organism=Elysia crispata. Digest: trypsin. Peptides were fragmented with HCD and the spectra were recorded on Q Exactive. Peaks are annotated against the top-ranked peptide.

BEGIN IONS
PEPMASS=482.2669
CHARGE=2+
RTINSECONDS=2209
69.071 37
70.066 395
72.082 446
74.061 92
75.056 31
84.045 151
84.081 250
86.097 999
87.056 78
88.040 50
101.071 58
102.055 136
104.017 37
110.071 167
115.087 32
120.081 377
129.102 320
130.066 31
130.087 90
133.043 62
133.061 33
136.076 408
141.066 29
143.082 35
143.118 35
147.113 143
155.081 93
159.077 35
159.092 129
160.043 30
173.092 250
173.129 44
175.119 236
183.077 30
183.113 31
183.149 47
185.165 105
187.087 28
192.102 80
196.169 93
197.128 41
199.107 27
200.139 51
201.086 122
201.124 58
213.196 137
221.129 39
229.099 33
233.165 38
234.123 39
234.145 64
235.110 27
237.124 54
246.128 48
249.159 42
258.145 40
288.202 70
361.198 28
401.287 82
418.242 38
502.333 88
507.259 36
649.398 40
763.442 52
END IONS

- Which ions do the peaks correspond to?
  175.119 y1 +R | 288.202 y2 +L | 401.287 y3 +I | 502.333 y4 +T | 649.398 y5 +F | 763.442 y6 +N | 201.086 b2 +AE | 183.077 b2-H2O | 173.092 a2 | 74.061 immonium T | 84.045 immonium E-H2O | 86.097 immonium L/I | 87.056 immonium N | 102.055 immonium E | 120.081 immonium F

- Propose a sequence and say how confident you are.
  1. AENFTILR - 0.99

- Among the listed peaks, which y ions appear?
  y1, y2, y3, y4, y5 and y6.